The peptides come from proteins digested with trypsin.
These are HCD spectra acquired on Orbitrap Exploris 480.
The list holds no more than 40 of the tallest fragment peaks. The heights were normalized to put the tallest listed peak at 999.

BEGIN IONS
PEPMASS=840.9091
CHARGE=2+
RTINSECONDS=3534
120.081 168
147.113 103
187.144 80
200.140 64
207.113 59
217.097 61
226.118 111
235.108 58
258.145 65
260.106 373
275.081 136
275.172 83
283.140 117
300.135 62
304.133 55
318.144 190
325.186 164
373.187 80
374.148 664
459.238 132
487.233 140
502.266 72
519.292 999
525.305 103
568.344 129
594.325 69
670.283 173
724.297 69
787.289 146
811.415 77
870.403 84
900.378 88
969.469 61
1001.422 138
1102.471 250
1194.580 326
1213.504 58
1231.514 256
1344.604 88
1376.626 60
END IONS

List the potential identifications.
VC[+57.0215]NIPQVSIC[+47.9847]PFQK
Assignment confidence: 0.90

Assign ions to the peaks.
120.081 imm. F, 147.113 y1, 226.118 int. PQ, 258.145 y2-NH3, 260.106 b2, 275.081 int. C[+57.0215]N, 275.172 y2, 325.186 int. NIP, 373.187 int. PFQ, 374.148 b3, 459.238 a4, 487.233 b4, 502.266 y4-NH3, 519.292 y4, 525.305 int. PQVSI, 670.283 y5, 811.415 b7, 870.403 y7, 969.469 y8, 1194.580 y10